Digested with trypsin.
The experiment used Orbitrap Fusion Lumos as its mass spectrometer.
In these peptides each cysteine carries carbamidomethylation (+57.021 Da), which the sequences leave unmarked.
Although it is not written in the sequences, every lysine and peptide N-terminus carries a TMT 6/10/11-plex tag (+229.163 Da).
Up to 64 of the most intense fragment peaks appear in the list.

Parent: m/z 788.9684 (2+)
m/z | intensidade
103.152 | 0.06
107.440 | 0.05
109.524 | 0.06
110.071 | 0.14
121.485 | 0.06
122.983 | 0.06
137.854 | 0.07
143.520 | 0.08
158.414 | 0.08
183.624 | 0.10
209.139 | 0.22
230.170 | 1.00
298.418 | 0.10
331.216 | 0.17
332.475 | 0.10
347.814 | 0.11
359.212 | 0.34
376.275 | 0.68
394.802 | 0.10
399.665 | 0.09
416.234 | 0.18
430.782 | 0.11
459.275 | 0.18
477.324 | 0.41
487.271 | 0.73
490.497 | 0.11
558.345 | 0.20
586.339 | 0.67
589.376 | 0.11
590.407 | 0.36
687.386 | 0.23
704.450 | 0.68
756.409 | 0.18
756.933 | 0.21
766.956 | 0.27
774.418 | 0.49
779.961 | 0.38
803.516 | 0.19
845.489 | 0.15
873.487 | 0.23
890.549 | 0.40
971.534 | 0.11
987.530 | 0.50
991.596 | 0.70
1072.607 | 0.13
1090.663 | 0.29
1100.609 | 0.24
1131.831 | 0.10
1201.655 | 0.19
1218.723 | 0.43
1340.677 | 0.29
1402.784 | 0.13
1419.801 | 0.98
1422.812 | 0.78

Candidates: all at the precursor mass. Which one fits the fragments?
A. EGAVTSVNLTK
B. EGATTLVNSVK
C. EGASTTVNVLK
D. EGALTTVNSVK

Option: A; peptide: EGAVTSVNLTK. Compare the matched b and y ions: 19 for A, 7 for B, 7 for C and 7 for D.

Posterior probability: 0.99
Fragment annotation: 230.170 -> cleaved tag; 331.216 -> a1; 359.212 -> b1; 376.275 -> y1; 416.234 -> b2; 459.275 -> a3; 477.324 -> y2; 487.271 -> b3; 558.345 -> a4; 586.339 -> b4; 590.407 -> y3; 687.386 -> b5; 704.450 -> y4; 756.409 -> b6-H2O; 774.418 -> b6; 779.961 -> precursor-H2O++; 803.516 -> y5; 845.489 -> a7; 873.487 -> b7; 890.549 -> y6; 987.530 -> b8; 991.596 -> y7; 1090.663 -> y8; 1100.609 -> b9; 1201.655 -> b10; 1218.723 -> y10